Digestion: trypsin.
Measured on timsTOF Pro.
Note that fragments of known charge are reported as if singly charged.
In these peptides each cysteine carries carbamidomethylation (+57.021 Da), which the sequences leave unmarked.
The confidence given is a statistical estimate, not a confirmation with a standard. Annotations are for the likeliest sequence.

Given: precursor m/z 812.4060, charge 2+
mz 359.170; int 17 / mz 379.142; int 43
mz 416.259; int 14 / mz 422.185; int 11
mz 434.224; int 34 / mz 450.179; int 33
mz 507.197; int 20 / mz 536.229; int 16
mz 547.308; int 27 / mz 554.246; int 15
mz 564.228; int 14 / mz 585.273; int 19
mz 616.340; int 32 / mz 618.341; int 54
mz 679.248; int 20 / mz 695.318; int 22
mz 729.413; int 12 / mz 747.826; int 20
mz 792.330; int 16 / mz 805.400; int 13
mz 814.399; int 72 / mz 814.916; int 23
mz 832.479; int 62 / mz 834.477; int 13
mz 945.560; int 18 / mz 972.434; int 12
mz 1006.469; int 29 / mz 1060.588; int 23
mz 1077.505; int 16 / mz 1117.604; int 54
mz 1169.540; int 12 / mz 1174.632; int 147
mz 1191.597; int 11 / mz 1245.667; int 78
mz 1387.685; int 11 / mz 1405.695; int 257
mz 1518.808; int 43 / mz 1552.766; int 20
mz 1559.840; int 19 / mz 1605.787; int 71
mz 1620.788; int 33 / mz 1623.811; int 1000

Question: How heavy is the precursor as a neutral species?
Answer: 1622.797 Da = 2 × (m/z − 1.00728).

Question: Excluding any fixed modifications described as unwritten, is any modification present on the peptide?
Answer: Yes. Modification entry: hydroxyisobutyrylation on K9.

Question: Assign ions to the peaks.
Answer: 379.142 [b3], 422.185 [a4], 434.224 [y4], 450.179 [b4], 507.197 [b5], 536.229 [a6], 547.308 [y5], 564.228 [b6], 618.341 [y6], 679.248 [b7], 695.318 [b13-NH3^2], 792.330 [b8], 832.479 [y7], 945.560 [y8], 1006.469 [b9], 1060.588 [y9], 1077.505 [b10], 1117.604 [y10], 1174.632 [y11], 1245.667 [y12], 1387.685 [y13-H2O], 1405.695 [y13], 1552.766 [y14], 1623.811 [precursor]

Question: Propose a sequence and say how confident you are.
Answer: AFCAGGDIK[hydroxyisobutyryl]ALSEAK 90%

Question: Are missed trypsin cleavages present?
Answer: Missed sites: 0.

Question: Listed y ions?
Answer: y4, y5, y6, y7, y8, y9, y10, y11, y12, y13 and y14.

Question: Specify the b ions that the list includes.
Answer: b3, b4, b5, b6, b7, b8, b9 and b10.

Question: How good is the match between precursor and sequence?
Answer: Against the calculated m/z of 812.4060, the error is 0.0 ppm.